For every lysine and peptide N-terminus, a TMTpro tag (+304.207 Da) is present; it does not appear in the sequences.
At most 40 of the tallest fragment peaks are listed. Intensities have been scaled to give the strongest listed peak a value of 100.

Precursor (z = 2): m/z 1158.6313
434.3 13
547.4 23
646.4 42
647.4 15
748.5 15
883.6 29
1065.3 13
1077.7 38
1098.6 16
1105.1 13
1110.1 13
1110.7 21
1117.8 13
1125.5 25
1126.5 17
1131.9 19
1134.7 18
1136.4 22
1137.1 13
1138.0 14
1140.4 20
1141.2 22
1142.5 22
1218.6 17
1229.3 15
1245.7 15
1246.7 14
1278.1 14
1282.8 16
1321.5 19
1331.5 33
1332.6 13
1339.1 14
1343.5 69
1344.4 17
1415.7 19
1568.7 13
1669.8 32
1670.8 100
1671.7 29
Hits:
1) FELYQIFSTPDYGK: highly likely, 90%
PTMs: only the fixed ones
Intensity explained: 19%
Bond coverage: 4 of 13
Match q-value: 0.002
Protein match: E3 ubiquitin-protein ligase UBR2 (UBR2, Q8IWV8)
Stretches of unproven order: F1-Q5, S8-T9, P10-K14
Peak assignments: y1-NH3 (434.3), y5 (883.6), b6 (1098.6), y8 (1218.6), b7 (1245.7), b7 13C (1246.7), y9 (1331.5), y9 13C (1332.6), b9-H2O (1415.7)

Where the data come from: Species: Homo sapiens. Proteins were digested with trypsin. Measured on Orbitrap Fusion Lumos (CID). MS2 resolution: low (0.5 m/z tolerance).